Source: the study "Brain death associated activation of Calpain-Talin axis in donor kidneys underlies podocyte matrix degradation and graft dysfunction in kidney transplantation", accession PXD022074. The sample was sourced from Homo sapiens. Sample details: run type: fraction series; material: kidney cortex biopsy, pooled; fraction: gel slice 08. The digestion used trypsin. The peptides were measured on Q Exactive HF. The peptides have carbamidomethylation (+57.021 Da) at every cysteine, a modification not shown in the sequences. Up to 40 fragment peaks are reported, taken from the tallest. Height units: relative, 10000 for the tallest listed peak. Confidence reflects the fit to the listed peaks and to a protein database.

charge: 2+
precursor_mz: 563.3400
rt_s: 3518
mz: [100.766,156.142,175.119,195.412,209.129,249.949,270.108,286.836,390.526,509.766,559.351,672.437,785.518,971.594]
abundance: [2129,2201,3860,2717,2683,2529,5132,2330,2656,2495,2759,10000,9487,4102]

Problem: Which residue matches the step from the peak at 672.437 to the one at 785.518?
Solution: Taking the difference yields 113.081, in agreement with leucine or isoleucine (L/I), residue mass 113.084.

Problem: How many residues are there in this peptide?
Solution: It has 11 residues.

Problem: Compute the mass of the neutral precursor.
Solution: Subtract 1.00728 from the m/z and multiply the result by 2: 1124.665 Da.

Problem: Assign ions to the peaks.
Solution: 672.437 is y6+, 785.518 is y7+, 270.108 is b3+, 971.594 is y9+, 175.119 is y1+, 559.351 is y5+

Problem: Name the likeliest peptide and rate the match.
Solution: GPDALLTVALR, probability 90%

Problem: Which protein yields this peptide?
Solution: Rap guanine nucleotide exchange factor 3 (RAPGEF3, O95398), residues 212 to 222.